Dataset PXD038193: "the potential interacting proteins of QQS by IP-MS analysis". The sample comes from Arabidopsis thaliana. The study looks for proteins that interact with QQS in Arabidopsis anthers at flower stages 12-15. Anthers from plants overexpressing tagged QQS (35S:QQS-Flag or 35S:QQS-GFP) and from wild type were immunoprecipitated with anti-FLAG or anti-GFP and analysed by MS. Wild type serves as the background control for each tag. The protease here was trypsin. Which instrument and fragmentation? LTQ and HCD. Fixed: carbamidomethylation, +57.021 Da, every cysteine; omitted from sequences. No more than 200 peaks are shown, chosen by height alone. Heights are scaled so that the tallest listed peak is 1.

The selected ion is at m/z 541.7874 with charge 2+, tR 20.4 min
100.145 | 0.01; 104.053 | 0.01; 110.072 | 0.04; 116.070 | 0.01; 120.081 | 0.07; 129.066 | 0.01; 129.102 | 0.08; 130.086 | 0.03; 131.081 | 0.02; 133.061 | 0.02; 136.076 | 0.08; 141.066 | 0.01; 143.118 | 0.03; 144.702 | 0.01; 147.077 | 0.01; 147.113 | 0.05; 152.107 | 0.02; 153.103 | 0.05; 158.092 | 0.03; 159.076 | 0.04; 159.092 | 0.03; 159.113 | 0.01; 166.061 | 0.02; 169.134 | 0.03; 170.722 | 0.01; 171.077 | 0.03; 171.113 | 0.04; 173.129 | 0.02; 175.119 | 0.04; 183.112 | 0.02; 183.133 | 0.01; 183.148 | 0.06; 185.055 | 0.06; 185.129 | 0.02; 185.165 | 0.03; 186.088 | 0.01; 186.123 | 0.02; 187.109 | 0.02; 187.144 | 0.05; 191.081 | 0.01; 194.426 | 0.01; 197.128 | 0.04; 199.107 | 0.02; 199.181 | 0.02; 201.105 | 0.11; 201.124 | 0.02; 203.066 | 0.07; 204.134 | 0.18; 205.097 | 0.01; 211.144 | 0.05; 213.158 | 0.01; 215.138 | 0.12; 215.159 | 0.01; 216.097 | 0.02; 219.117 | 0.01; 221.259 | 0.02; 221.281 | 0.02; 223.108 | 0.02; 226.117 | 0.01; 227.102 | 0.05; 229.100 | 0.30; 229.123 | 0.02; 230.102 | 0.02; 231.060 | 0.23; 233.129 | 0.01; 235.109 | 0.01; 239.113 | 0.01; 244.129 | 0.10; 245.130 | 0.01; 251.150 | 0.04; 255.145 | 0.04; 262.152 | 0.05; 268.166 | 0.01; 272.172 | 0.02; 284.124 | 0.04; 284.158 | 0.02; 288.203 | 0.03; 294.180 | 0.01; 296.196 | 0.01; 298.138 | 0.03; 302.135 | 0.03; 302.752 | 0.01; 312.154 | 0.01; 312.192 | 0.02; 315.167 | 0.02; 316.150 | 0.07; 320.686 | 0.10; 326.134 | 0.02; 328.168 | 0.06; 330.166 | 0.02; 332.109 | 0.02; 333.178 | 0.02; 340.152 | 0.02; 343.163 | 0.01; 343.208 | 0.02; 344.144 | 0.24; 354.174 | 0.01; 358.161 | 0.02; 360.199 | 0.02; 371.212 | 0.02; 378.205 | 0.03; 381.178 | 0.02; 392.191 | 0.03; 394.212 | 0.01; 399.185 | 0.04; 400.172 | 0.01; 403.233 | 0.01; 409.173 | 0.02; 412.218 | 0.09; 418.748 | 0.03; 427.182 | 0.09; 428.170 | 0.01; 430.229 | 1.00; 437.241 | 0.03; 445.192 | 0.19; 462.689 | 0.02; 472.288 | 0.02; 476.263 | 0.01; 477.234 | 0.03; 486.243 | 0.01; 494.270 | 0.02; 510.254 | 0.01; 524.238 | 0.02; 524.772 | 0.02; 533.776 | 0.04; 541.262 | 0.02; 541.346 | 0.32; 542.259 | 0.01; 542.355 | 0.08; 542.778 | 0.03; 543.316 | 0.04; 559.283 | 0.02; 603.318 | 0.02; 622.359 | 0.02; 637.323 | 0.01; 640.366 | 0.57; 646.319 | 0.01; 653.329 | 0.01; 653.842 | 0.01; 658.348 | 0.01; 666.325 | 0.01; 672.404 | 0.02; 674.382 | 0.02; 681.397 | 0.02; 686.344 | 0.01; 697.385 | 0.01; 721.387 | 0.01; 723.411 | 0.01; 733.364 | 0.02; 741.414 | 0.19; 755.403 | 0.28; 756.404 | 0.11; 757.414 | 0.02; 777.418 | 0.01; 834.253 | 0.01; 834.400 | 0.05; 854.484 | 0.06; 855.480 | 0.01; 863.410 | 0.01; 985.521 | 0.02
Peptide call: PMVPVSEAPR
Reliability: confident, 99%
Formula: C47H79N13O14S
Precursor error: +1.1 ppm
Explained intensity: 16%
Bonds covered: 8 of 9
Neutral mass: 1081.560 Da
Order not fixed by the main ion series: S6-E7
Peak annotations: imm(M) 104.053, y1-NH3 158.092, y1 175.119, a2 201.105, b2 229.100, b2 isotope 230.102, y2-NH3 255.145, y2 272.172, b3 328.168, y3 343.208, y7++ 378.205, y5 559.283, y6 658.348, y7 755.403, y7 isotope 756.404, y7 2nd isotope 757.414, y8 854.484, y8 isotope 855.480, y9 985.521